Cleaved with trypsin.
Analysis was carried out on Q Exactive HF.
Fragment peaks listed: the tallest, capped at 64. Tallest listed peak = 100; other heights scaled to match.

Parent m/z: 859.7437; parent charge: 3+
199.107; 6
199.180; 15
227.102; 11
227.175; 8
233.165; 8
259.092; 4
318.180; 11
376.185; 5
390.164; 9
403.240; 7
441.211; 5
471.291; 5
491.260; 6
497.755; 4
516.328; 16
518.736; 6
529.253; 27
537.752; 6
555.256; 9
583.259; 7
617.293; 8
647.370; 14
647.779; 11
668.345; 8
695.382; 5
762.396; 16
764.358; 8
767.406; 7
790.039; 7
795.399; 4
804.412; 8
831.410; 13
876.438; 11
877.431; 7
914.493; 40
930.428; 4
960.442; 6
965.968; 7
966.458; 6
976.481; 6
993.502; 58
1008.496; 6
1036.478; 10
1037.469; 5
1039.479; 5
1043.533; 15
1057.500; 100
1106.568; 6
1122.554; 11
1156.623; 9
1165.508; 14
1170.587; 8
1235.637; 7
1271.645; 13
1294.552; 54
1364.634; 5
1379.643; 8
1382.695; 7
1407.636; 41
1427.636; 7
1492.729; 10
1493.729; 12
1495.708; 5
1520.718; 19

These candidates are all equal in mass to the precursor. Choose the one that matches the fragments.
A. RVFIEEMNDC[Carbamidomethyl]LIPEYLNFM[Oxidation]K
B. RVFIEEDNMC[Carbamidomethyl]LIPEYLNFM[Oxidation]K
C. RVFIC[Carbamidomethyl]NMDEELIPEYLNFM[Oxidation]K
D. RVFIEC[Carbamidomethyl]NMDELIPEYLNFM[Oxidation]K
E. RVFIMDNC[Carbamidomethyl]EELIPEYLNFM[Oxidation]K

The answer is RVFIMDNC[Carbamidomethyl]EELIPEYLNFM[Oxidation]K, option E. b and y ions matched: 14 for A, 14 for B, 18 for C, 16 for D and 21 for E.

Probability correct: 99%
Marked peaks: y8 (1057.500), y8-64 (993.502), b10 (1294.552), b11 (1407.636), y8^2+ (529.253), b12 (1520.718), b6 (762.396), b4 (516.328), internal-LI-28 (199.180), b5 (647.370), b9 (1165.508), y6 (831.410), a12 isotope (1493.729), internal-PE (227.102), b10^2+ (647.779), b7 (876.438), a12 (1492.729), b8 (1036.478), internal-PEY (390.164), y4 (555.256), a11 (1379.643), internal-PEYLNF (764.358), internal-PEYLN (617.293), y9 (1170.587), y5 (668.345), internal-LI (227.175), y6-64 (767.406), b9^2+ (583.259), b3 (403.240), y4-64 (491.260), y7 (960.442), internal-PE-28 (199.107), b8^2+ (518.736), y8-18 (1039.479), y3 (441.211), internal-EE (259.092)